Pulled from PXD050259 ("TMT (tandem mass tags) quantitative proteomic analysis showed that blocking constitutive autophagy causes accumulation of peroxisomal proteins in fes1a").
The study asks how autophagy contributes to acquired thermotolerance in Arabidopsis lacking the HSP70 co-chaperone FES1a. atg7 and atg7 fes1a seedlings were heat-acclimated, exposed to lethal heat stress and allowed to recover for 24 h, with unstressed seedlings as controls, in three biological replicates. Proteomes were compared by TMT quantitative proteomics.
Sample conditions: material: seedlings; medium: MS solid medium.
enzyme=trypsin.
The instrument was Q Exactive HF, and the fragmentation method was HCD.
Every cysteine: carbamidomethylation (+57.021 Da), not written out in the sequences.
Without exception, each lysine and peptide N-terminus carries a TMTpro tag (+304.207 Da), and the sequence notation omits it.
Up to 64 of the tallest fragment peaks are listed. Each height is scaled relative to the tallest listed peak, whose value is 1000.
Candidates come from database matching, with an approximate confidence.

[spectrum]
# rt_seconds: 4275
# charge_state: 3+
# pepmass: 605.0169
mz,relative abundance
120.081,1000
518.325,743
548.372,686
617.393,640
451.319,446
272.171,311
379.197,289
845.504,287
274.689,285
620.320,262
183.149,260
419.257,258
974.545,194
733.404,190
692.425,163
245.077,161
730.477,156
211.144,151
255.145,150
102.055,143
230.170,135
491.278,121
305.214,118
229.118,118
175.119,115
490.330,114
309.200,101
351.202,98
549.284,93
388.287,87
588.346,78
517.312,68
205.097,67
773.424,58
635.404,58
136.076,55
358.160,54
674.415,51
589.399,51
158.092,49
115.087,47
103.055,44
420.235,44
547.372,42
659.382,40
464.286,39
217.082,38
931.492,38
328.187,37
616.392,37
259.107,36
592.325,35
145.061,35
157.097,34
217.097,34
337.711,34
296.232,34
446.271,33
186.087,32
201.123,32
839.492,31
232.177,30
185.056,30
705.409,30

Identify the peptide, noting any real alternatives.
  NVVLDEFGSPK (prob. 99%)

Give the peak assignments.
451.32 y1, 548.37 y2, 274.69 y2++, 635.40 y3, 692.43 y4, 839.49 y5, 419.26 b1, 518.33 b2, 617.39 b3, 730.48 b4, 845.50 b5, 974.55 b6, 309.20 y3-H2O++, 674.42 y4-H2O, 337.71 y4-H2O++, 490.33 a2, 589.40 a3, 145.06 GS internal, 201.12 LD-CO internal, 205.10 FG internal, 217.08 DE-CO internal, 229.12 LD internal, 245.08 DE internal, 328.19 VLD internal, 358.16 LDE internal, 102.06 imm(E), 120.08 imm(F), 305.21 intact tag
Another precursor seems to contribute: DEALFSANAAALASR, 3+, precursor 604.32. Ions: 175.12 y1, 446.27 y4, 517.31 y5, 549.28 b2, 588.35 y6, 620.32 b3, 659.38 y7, 733.40 b4, 773.42 y8, 931.49 y10